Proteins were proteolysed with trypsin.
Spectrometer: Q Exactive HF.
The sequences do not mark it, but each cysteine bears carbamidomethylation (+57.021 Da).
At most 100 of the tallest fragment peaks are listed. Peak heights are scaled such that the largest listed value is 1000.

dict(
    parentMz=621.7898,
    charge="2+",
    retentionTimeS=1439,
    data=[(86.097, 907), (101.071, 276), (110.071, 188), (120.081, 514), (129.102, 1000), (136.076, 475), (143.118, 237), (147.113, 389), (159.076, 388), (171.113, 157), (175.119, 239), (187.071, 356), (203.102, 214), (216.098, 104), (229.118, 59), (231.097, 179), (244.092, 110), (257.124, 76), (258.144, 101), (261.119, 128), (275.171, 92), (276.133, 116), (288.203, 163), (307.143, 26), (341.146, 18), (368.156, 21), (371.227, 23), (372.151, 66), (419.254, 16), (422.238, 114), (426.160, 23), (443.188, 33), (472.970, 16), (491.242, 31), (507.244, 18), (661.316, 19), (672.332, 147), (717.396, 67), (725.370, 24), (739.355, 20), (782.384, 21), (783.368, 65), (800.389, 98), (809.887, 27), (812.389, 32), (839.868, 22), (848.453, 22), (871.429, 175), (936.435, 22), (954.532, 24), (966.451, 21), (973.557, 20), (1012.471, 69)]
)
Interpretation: DAGQAQSYFQK (near certain, 99%)
Calculated monoisotopic mass: 1241.5677 Da
Precursor error: -2.1 ppm
Bond coverage: 8 of 10
Measured neutral mass: 1241.565 Da
Stretches of unproven order: D1-A2, S7-Y8
Peaks accounted for: y1-H2O+ (129.102), immonium F (120.081), immonium Y (136.076), y1+ (147.113), a2+ (159.076), b2+ (187.071), immonium Q (101.071), y7+ (871.429), y5+ (672.332), FQ internal (276.133), y3+ (422.238), b3+ (244.092), a3+ (216.098), y2-NH3+ (258.144), y6+ (800.389), y2+ (275.171), AGQ internal (257.124), b4+ (372.151), y6-NH3+ (783.368), b5+ (443.188), y8-H2O++ (491.242), b5-NH3+ (426.160), y6-H2O+ (782.384)